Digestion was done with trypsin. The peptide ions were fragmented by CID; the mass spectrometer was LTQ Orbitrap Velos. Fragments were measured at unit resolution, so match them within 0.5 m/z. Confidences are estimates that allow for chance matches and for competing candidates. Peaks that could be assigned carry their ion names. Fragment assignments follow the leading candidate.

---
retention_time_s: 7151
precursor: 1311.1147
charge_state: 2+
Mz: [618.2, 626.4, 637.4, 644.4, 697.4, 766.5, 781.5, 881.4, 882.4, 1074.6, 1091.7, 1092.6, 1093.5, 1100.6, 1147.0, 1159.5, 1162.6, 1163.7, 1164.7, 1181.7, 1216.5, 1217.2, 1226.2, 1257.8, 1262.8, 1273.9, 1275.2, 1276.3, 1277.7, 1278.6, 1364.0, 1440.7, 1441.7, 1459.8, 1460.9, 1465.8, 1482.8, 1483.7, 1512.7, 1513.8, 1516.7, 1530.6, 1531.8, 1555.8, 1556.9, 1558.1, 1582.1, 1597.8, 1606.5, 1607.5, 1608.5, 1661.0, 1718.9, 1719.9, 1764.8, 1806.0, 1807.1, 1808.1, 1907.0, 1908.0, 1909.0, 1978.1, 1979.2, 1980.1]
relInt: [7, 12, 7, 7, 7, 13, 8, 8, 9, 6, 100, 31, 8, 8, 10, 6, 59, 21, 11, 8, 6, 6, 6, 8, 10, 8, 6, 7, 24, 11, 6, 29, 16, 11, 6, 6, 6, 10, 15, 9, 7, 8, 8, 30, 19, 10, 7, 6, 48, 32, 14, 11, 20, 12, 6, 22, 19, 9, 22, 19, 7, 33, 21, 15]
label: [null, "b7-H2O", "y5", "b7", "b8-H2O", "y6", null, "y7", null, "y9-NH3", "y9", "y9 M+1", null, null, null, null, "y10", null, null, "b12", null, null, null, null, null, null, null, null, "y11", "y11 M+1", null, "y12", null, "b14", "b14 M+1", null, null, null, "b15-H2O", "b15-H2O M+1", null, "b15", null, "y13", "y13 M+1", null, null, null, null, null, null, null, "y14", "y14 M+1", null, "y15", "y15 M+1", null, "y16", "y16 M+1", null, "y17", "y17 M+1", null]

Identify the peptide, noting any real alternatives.
TAGGPFIATSYDYDAPLDEYGLER - 0.99